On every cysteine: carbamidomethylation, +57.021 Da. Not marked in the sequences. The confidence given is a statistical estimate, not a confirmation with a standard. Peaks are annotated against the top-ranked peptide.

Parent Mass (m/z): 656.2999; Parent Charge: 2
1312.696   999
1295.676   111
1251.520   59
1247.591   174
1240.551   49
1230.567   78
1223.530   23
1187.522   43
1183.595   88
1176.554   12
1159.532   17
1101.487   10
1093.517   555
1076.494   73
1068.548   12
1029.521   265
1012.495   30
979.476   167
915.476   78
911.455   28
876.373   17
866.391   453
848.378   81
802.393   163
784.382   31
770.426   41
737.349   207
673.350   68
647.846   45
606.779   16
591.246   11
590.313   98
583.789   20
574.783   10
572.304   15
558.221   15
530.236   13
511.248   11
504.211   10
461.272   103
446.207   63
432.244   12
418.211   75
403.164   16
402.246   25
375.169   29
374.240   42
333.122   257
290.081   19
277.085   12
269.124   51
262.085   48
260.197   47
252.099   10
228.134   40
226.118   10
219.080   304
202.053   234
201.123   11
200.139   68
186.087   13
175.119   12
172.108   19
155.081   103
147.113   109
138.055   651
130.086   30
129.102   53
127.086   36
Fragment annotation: y9 1093.517, y7 866.391, b2 219.080, y9-CH4SO 1029.521, b3 333.122, y6 737.349, y8 979.476, y7-CH4SO 802.393, y1 147.113, y4 461.272, b2-CH4SO 155.081, y5 590.313, y7-H2O 848.378, y8-CH4SO 915.476, a4 418.211, y9-NH3 1076.494, y6-CH4SO 673.350, int NL-CO 200.139, b4 446.207, y1-H2O 129.102, b3-CH4SO 269.124, y10 1240.551, int M(ox)N 262.085, y2 260.197, y3 374.240, int NL 228.134, y1-NH3 130.086, int M(ox)NL 375.169, y10-NH3 1223.530, b5-NH3 558.221, y5-H2O 572.304, y10-CH4SO 1176.554, int EM(ox) 277.085, b5-CH4SO 511.248, int M(ox)NLE 504.211, b10-CH4SO 1101.487
Proposed sequence: AM(ox)NLEM(ox)ESNLK (99%)
Mods: oxidation on M2 and oxidation on M6
Molecular formula: C52H90N14O21S2
Theoretical neutral mass: 1310.5846 Da
Precursor error: +0.5 ppm
Intensity explained: 57%
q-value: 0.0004
Order not fixed by the main ion series: none

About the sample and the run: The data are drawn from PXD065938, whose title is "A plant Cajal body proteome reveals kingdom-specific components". Source species: Nicotiana benthamiana. The sample: material: leaf nuclear fractions and isolated Cajal bodies; extract: fluorescence-activated sorted nuclei and particles, crosslink reversed; method: label-free, Orbitrap Exploris 480, top20 HCD; pooled peak list. The peptides result from digestion with trypsin. Peaks come from MaxQuant's processed lists, in which most multiply charged fragments are given as 1+.